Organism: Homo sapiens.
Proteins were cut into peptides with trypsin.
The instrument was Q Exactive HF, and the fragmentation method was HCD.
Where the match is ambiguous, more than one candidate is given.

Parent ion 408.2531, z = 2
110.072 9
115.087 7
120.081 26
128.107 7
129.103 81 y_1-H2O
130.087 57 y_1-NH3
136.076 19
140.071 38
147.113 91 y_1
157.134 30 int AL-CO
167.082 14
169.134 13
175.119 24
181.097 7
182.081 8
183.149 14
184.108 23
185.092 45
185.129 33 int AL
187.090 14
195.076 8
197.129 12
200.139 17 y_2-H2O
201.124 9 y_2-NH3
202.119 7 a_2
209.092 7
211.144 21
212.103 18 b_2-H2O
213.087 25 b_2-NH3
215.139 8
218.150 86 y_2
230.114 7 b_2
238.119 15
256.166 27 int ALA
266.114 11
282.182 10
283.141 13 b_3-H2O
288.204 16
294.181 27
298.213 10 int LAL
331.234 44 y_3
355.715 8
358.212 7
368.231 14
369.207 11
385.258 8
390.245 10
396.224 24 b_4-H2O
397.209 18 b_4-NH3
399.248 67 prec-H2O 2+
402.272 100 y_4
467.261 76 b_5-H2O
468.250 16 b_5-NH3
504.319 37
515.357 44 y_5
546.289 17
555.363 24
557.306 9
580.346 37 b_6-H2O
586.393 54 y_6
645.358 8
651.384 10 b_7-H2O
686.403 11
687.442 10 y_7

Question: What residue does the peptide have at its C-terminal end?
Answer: K, that is, lysine.

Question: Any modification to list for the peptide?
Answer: None.

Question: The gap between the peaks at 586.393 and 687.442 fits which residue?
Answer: The separation is 101.049, consistent with threonine (T) at residue mass 101.048.

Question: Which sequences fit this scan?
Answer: QTALALAK (firm, 99%)

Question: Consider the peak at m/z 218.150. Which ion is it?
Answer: m/z 218.150 = y_2; the last 2 residues (AK), charge 1+.

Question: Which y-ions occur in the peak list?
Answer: y1, y2, y3, y4, y5, y6 and y7.

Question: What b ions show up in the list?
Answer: b2.